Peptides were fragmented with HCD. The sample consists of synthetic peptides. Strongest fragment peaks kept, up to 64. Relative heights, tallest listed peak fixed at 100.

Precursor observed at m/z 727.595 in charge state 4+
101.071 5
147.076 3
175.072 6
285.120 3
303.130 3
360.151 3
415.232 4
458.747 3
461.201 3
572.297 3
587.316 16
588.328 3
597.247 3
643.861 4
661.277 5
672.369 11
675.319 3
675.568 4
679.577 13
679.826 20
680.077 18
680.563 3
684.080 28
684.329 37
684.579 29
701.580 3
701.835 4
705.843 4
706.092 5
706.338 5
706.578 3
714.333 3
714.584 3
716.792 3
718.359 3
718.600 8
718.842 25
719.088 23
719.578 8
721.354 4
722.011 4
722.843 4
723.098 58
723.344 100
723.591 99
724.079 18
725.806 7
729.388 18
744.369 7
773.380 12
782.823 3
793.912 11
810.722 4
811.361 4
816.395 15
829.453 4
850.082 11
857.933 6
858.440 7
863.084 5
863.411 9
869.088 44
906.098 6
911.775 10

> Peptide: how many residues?
28 residues in total.

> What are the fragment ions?
829.453 -> y7, 415.232 -> y7(2+), 458.747 -> y8(2+), 587.316 -> y11(2+), 643.861 -> y12(2+), 672.369 -> y13(2+), 729.388 -> y14(2+), 793.912 -> y15(2+), 857.933 -> y16(2+), 572.297 -> y16(3+), 744.369 -> y21(3+), 773.380 -> y22(3+), 816.395 -> y23(3+), 850.082 -> y24(3+), 869.088 -> y25(3+), 911.775 -> y26(3+), 684.080 -> y26(4+), 705.843 -> y27(4+), 175.072 -> b2, 303.130 -> b3, 360.151 -> b4, 461.201 -> b5, 597.247 -> b12(2+), 661.277 -> b13(2+), 725.806 -> b14(2+), 782.823 -> b15(2+), 285.120 -> b3-18, 716.792 -> b14-18(2+), 147.076 -> a2, 723.098 -> p-18(4+), 723.344 -> p-17(4+), 101.071 -> Imm-Q, 684.329 -> y26(4+) M+1, 684.579 -> y26(4+) M+2, 706.092 -> y27(4+) M+1, 706.338 -> y27(4+) M+2, 723.591 -> p-17(4+) M+1, 858.440 -> y16(2+) M+1

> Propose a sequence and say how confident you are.
SSQGTESGKDSEQENGLGSLSPSDLNKR
Match confidence: 99%
Not ruled out: none